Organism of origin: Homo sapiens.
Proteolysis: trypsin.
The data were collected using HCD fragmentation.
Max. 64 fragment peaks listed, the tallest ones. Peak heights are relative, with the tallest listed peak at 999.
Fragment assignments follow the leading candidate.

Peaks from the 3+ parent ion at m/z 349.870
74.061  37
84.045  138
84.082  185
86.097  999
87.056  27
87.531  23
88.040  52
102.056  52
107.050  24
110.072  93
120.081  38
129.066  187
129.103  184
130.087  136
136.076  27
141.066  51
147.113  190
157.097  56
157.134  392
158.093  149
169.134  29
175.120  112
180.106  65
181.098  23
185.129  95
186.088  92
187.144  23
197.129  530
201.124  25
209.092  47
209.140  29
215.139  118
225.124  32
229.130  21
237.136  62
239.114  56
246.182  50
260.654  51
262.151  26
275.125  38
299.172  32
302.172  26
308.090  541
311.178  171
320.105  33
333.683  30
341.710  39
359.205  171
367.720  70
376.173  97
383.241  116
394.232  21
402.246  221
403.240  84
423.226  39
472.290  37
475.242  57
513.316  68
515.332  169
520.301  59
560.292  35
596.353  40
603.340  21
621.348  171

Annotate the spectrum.
147.113,y1
74.061,y1 2+
246.182,y2
383.241,y3
520.301,y4
260.654,y4 2+
621.348,y5
311.178,y5 2+
367.720,y6 2+
403.240,y7 2+
129.103,y1-H2O
130.087,y1-NH3
603.340,y5-H2O
302.172,y5-H2O 2+
359.205,y6-NH3 2+
394.232,y7-H2O 2+
225.124,b2-H2O
102.056,a1
215.139,a2
376.173,int(THH)
475.242,int(THHV)
84.045,imm E-H2O
84.082,imm K-NH3
86.097,imm L/I
110.072,imm H

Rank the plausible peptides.
  EIAITHHVK: 99%

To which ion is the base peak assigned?
The peak at m/z 86.097 is the ion imm L/I, which here means the immonium ion of leucine or isoleucine.

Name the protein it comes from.
Ribosomal protein S6 kinase alpha-3 (RPS6KA3, P51812), residues 49 to 57.

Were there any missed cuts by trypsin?
None were missed.